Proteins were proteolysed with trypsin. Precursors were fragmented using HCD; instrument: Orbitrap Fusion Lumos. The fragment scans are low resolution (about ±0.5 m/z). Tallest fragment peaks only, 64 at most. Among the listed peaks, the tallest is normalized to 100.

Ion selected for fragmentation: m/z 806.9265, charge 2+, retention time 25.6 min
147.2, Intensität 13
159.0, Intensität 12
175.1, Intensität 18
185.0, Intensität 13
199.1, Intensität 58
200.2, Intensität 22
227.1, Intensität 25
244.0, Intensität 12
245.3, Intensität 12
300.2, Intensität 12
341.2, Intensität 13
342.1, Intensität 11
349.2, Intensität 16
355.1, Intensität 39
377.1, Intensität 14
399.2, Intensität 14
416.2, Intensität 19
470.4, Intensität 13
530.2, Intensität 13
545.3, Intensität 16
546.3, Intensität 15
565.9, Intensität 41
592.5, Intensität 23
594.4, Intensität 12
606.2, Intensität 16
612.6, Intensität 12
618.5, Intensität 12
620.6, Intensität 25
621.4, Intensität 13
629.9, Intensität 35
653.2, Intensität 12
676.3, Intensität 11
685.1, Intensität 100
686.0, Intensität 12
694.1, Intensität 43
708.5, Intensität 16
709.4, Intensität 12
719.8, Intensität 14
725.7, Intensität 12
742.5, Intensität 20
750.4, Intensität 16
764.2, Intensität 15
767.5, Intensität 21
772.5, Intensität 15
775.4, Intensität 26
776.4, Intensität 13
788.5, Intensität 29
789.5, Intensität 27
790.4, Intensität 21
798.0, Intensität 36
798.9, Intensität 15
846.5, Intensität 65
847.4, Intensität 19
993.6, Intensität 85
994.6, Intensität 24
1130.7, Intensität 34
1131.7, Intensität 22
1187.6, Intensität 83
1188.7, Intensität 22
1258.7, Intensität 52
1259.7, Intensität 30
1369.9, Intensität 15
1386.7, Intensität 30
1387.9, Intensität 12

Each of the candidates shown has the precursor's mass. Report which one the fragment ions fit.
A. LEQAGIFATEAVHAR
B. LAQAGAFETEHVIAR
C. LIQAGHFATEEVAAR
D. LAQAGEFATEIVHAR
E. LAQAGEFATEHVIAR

Result: C, LIQAGHFATEEVAAR.

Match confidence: confident
Assigned peaks: y(1) (175.1), y(4) (416.2), y(5) (545.3), y(7) (775.4), y(8) (846.5), y(9) (993.6), y(10) (1130.7), y(10)++ (565.9), y(11) (1187.6), y(11)++ (594.4), y(12) (1258.7), y(12)++ (629.9), y(13) (1386.7), y(13)++ (694.1), b(2) (227.1), b(3) (355.1), b(7) (767.5), b(9)++ (470.4), y(3)-NH3 (300.2), a(2) (199.1), b(7)-NH3 or y(14)++ (750.4), precursor-H2O++ (798.0), y(7) M+1 (776.4), y(8) M+1 (847.4), y(9) M+1 (994.6), y(10) M+1 (1131.7), y(11) M+1 (1188.7), y(12) M+1 (1259.7), y(13) M+1 (1387.9)